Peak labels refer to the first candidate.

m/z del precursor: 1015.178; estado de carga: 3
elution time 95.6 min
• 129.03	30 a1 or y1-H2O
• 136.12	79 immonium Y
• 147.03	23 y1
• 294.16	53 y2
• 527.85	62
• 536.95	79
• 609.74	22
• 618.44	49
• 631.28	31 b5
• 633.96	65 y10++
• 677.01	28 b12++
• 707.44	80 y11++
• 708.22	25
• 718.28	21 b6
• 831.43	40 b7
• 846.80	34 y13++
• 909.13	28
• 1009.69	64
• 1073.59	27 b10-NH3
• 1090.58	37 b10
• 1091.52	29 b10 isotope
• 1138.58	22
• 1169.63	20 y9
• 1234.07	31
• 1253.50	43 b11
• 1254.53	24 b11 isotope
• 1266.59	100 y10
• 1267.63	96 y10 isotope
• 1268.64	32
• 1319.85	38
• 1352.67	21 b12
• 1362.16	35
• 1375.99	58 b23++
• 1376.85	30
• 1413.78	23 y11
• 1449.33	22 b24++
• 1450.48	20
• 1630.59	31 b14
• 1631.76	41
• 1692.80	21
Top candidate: RFQAQSLGTTYVYDFPEMFRQALFK
Certainty: 99%
Elemental formula: C142H207N35O38S; Protein match: acetyl-CoA carboxylase (LOC108715603, A0A1L8HZX3); Protein positions: 1674-1698; Organism: Xenopus laevis

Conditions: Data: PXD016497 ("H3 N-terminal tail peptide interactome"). Species sampled: Xenopus laevis. Recorded for this sample: material: egg extract; extract: biotinylated H3.3 N-terminal tail peptide pull-down, streptavidin beads. Proteolytic enzyme: trypsin. Tandem mass spectra were obtained on Orbitrap Fusion by means of HCD fragmentation. Expect fragment mass errors of up to 0.5 m/z.